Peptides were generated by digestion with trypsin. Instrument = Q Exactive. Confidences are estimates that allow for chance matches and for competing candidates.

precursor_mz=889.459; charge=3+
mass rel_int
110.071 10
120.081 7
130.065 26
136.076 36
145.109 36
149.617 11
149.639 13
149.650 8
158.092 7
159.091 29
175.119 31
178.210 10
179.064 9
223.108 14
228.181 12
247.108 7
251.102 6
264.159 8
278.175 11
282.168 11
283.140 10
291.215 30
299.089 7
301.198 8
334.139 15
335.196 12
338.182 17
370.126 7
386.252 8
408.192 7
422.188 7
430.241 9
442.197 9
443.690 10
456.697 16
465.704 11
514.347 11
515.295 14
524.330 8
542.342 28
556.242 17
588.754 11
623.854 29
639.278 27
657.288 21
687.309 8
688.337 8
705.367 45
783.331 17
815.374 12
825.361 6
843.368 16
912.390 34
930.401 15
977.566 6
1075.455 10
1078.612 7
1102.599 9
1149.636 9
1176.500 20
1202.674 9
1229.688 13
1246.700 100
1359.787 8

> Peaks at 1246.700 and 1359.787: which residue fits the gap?
Subtraction gives 113.087, which matches the residue mass of leucine or isoleucine (L/I) (113.084).

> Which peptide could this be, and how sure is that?
(+144.10)-HC(+57.02)NTWSYTLIPATK(+144.10)PGQFTR
Estimated confidence: high, 99%

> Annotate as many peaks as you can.
175.119 -> y1 | 705.367 -> y6 | 977.566 -> y7 | 1078.612 -> y8 | 1246.700 -> y10 | 623.854 -> y10²⁺ | 1359.787 -> y11 | 282.168 -> b1 | 442.197 -> b2 | 556.242 -> b3 | 657.288 -> b4 | 843.368 -> b5 | 422.188 -> b5²⁺ | 930.401 -> b6 | 465.704 -> b6²⁺ | 158.092 -> y1-NH3 | 688.337 -> y6-NH3 | 639.278 -> b4-H2O | 825.361 -> b5-H2O | 912.390 -> b6-H2O | 456.697 -> b6-H2O²⁺ | 1075.455 -> b7-H2O | 1176.500 -> b8-H2O | 588.754 -> b8-H2O²⁺ | 815.374 -> a5 | 223.108 -> int(SY-CO) | 251.102 -> int(SY) | 283.140 -> int(PGQ) | 542.342 -> int(PATK(+144.10)) | 110.071 -> H immonium | 120.081 -> F immonium | 136.076 -> Y immonium | 159.091 -> W immonium | 145.109 -> whole tag

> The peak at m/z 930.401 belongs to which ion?
Peak at m/z 930.401, assigned b6: the first 6 residues (HCNTWS), charge 1+.

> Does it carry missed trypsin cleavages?
No missed cleavages.

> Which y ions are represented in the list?
y1, y6, y7, y8, y10 and y11.